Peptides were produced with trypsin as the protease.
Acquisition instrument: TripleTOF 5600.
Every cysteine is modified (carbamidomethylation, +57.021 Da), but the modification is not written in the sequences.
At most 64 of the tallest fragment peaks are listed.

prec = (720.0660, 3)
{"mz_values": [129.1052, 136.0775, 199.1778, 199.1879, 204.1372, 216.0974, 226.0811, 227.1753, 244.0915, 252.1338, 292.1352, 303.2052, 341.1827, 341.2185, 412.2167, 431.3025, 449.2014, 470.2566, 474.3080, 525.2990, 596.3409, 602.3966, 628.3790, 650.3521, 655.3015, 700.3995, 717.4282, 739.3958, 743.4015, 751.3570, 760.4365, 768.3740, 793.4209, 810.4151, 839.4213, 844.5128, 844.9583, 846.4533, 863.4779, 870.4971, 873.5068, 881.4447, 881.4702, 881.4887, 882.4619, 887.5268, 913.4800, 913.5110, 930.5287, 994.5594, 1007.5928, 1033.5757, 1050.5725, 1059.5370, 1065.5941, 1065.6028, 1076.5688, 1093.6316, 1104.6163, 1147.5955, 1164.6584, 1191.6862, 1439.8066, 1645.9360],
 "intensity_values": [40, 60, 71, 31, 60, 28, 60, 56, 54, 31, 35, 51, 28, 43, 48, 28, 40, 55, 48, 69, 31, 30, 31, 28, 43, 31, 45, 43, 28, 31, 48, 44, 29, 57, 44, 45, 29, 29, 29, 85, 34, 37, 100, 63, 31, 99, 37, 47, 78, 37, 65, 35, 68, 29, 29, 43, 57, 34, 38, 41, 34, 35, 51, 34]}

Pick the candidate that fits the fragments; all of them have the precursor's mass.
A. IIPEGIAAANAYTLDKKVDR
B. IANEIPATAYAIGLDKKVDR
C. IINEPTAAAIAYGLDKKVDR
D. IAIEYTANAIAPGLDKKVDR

IINEPTAAAIAYGLDKKVDR, choice C. Per candidate, the matched b and y ions number 3 for A, 4 for B, 12 for C and 3 for D.

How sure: secure
Annotation:
m/z 136.0775: Imm-Y
m/z 199.1778: a2
m/z 227.1753: b2
m/z 341.1827: internal PTAA
m/z 341.2185: b3
m/z 412.2167: internal PTAAA
m/z 449.2014: internal YGLD
m/z 470.2566: b4
m/z 525.2990: internal PTAAAI
m/z 628.3790: y5-NH3
m/z 650.3521: b6-H2O
m/z 739.3958: b7
m/z 743.4015: y6-NH3
m/z 760.4365: y6
m/z 793.4209: b8-NH3
m/z 844.9583: y16^2
m/z 863.4779: b9-H2O
m/z 873.5068: y7
m/z 881.4702: b9
m/z 913.5110: y8-NH3
m/z 930.5287: y8
m/z 994.5594: b10
m/z 1065.5941: b11
m/z 1076.5688: y9-NH3
m/z 1147.5955: y10-NH3
m/z 1164.6584: y10